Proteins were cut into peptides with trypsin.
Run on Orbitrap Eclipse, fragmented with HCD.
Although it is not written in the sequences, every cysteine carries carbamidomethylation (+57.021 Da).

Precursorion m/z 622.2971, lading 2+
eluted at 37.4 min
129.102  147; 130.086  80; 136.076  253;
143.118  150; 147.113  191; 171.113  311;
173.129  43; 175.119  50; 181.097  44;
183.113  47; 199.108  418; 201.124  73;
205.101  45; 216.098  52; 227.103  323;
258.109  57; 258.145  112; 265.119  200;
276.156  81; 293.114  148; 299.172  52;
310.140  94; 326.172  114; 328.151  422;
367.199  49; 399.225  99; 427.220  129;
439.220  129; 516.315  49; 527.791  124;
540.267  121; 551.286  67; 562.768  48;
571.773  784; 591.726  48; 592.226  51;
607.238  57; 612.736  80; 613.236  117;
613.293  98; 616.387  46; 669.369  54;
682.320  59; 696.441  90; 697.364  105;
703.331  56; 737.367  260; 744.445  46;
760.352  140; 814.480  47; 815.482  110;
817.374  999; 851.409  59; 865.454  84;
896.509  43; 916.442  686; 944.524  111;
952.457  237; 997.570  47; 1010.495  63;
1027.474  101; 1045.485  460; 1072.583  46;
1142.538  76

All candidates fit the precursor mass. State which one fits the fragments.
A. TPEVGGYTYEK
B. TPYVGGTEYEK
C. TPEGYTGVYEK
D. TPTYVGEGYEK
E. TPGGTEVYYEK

Option A. In terms of matched b and y ions, the counts are 14 for A, 7 for B, 9 for C, 7 for D and 7 for E.

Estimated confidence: almost certain, 99%
Assigned peaks: 817.374 (y7) | 571.773 (y10++) | 916.442 (y8) | 1045.485 (y9) | 328.151 (b3) | 199.108 (b2) | 227.103 (internal PE) | 171.113 (a2) | 136.076 (imm. Y) | 265.119 (internal YT) | 147.113 (y1) | 129.102 (y1-H2O) | 760.352 (y6) | 439.220 (y3) | 427.220 (b4) | 540.267 (y4) | 326.172 (internal PEV) | 258.145 (y2-H2O) | 1027.474 (y9-H2O) | 399.225 (a4) | 613.293 (p-H2O++) | 310.140 (b3-H2O) | 276.156 (y2) | 130.086 (y1-NH3) | 1142.538 (y10) | 703.331 (y5) | 562.768 (y10-H2O++) | 181.097 (b2-H2O)
Likely also present: YETNPCIGYK, charge 2, m/z 622.79; its peaks: 293.114 (b2) | 367.199 (y3) | 737.367 (y6) | 851.409 (y7) | 952.457 (y8)